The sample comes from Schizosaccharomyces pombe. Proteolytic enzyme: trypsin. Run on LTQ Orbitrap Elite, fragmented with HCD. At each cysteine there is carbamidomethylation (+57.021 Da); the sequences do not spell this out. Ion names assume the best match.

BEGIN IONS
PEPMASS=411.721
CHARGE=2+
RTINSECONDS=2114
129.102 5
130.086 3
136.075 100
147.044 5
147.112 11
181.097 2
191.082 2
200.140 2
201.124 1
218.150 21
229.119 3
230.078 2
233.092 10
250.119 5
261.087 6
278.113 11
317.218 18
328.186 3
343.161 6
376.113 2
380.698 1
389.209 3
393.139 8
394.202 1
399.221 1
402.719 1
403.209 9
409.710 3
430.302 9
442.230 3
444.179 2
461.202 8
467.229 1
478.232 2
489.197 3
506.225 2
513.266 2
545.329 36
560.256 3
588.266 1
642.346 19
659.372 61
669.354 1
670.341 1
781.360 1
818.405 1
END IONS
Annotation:
147.112 → y1
218.150 → y2
317.218 → y3
430.302 → y4
545.329 → y5
659.372 → y6
278.113 → b2
393.139 → b3
506.225 → b4
129.102 → y1-H2O
130.086 → y1-NH3
200.140 → y2-H2O
201.124 → y2-NH3
642.346 → y6-NH3
261.087 → b2-NH3
376.113 → b3-NH3
489.197 → b4-NH3
588.266 → b5-NH3
250.119 → a2
478.232 → a4
402.719 → prec-H2O++
403.209 → prec-NH3++
229.119 → int DI
230.078 → int ND
328.186 → int DIV
343.161 → int NDI
399.221 → int DIVA
442.230 → int NDIV
136.075 → imm. Y
Peptide matches: {"YNDIVAK": "almost certain"}
Modifications: none
Calculated monoisotopic mass: 821.4283 Da
Species: Schizosaccharomyces pombe
Neutral mass: 821.427 Da
Residues whose order the peaks leave open: none